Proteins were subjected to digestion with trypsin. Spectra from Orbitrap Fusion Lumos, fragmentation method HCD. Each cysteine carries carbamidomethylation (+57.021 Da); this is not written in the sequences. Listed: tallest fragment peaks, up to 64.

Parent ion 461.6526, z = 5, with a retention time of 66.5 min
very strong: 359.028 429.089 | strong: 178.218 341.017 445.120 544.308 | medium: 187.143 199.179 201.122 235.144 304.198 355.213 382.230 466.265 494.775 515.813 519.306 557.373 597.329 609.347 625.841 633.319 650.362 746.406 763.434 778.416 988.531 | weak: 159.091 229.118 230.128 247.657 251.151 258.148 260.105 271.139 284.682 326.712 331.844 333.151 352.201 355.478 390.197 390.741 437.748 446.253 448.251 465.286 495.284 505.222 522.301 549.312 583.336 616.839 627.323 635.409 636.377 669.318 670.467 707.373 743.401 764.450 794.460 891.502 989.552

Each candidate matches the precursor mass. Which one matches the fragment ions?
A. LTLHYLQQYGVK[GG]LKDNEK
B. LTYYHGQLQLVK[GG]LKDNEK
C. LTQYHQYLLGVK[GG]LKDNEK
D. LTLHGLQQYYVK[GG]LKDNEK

D fits best.

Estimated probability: 99%
Peak labels: 187.14 = a2+; 258.15 = y2-H2O+; 382.23 = b7++; 390.20 = y3+; 437.75 = b8-NH3++; 446.25 = b8++; 465.29 = b4+; 494.78 = y7++; 505.22 = y4+; 522.30 = b5+; 544.31 = y8++; 616.84 = y9-H2O++; 625.84 = y9++; 633.32 = y5+; 707.37 = y10++; 746.41 = y6+; 763.43 = b7+; 891.50 = b8+; 988.53 = y7+